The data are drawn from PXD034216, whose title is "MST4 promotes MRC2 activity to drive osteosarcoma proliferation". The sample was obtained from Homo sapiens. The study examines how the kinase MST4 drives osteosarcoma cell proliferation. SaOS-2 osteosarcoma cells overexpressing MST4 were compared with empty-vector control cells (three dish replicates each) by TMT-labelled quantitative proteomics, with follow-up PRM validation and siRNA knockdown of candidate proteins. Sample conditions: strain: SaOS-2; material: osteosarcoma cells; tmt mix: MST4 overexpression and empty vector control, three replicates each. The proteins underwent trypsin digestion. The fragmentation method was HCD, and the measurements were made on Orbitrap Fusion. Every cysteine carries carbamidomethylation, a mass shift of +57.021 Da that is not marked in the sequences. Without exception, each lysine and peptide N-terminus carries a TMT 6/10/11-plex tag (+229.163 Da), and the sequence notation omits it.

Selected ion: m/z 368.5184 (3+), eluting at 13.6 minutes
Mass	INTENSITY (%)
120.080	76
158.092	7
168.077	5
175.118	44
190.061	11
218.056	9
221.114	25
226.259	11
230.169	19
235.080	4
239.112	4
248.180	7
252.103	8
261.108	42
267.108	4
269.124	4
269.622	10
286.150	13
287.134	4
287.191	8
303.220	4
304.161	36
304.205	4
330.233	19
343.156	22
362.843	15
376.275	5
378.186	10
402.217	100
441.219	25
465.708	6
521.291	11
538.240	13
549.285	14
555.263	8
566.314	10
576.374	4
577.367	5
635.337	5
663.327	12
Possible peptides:
1) GDFNHER (prob. 99%)
Modifications: only the fixed ones | Monoisotopic mass: 1102.5359 Da | Error: -2.3 ppm | Bonds covered: 6 of 6 | Source protein: Sodium/potassium-transporting ATPase subunit beta-1 (ATP1B1, P05026) | Measured neutral mass: 1102.533 Da | Order not fixed by the main ion series: none
Fragment assignments: [(175.118, "y1"), (304.161, "y2"), (441.219, "y3"), (221.114, "y3^2"), (555.263, "y4"), (287.191, "b1"), (402.217, "b2"), (549.285, "b3"), (663.327, "b4"), (158.092, "y1-NH3"), (286.150, "y2-H2O"), (287.134, "y2-NH3"), (538.240, "y4-NH3"), (269.622, "y4-NH3^2"), (343.156, "y5-NH3^2"), (521.291, "a3"), (635.337, "a4"), (362.843, "precursor-NH3^3"), (239.112, "internal HE-CO"), (267.108, "internal HE"), (120.080, "F immonium"), (230.169, "intact tag")]